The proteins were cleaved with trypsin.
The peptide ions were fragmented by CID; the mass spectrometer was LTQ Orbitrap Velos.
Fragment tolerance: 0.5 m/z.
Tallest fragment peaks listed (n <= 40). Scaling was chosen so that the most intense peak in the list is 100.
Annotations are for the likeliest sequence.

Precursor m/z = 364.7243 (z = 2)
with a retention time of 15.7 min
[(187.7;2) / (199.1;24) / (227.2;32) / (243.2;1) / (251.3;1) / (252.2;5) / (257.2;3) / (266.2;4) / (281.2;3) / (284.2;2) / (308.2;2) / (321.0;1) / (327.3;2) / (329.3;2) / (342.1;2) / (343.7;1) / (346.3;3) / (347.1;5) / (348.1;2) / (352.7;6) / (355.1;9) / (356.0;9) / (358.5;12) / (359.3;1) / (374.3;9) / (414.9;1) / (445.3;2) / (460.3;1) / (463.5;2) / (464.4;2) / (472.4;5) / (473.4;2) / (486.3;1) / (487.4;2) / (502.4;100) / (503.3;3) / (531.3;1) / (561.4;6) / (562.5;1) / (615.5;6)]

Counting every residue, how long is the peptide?
The peptide has 8 residues.

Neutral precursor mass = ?
727.434 Da, found by subtracting 1.00728 from the m/z and multiplying the difference by 2.

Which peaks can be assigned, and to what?
y4 374.3
y5 +A 445.3
y6 +G 502.4
y7 +L 615.5
b2 +IL 227.2
b4 +GA 355.1
b3-H2O 266.2
a2 199.1
y6 isotope 503.3

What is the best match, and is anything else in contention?
#1 ILGAGAAR (confidence 95%)

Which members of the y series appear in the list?
y4, y5, y6 and y7.